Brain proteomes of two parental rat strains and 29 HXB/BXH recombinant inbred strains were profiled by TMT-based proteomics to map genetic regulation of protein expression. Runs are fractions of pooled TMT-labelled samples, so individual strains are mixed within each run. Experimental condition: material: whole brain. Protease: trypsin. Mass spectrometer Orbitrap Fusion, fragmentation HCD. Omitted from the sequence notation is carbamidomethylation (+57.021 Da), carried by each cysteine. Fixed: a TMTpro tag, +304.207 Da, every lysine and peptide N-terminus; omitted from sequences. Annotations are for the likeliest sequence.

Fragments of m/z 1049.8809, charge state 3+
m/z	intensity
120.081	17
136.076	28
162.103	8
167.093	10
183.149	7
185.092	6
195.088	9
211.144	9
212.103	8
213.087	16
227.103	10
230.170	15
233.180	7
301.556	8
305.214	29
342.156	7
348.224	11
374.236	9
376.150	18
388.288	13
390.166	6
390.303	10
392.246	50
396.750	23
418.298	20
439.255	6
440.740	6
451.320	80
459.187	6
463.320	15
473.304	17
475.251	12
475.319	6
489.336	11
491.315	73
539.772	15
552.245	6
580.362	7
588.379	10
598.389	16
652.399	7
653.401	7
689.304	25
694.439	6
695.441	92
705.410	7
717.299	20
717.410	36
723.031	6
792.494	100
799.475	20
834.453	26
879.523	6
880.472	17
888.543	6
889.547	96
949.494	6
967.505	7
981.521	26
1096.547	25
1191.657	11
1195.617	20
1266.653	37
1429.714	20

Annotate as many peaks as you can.
451.320 (y1); 598.389 (y2); 695.441 (y3); 348.224 (y3²⁺); 792.494 (y4); 396.750 (y4²⁺); 889.547 (y5); 392.246 (b1); 491.315 (b2); 717.410 (b4); 880.472 (b5); 967.505 (b6); 1096.547 (b7); 1195.617 (b8); 1266.653 (b9); 1429.714 (b10); 473.304 (b2-H2O); 949.494 (b6-H2O); 463.320 (a2); 167.093 (int. GH-CO); 183.149 (int. IP-CO); 185.092 (int. PD-CO); 195.088 (int. GH); 211.144 (int. IP); 213.087 (int. PD); 227.103 (int. PE); 342.156 (int. FGH); 376.150 (int. YPD); 390.166 (int. PEY); 717.299 (int. PDYFGH); 120.081 (immonium F); 136.076 (immonium Y); 305.214 (whole tag)

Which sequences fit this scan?
SVPEYSEVAYPDYFGHIPPPFK
Match confidence: 99%
Could also be: none

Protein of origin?
Cytosolic carboxypeptidase 1 (Agtpbp1, A6KAI4), residues 632 to 653.

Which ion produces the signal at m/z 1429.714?
The peak at m/z 1429.714 belongs to b10, i.e. the first 10 residues (SVPEYSEVAY), charge 1+.

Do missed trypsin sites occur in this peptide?
There are none.

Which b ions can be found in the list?
b1, b2, b4, b5, b6, b7, b8, b9 and b10.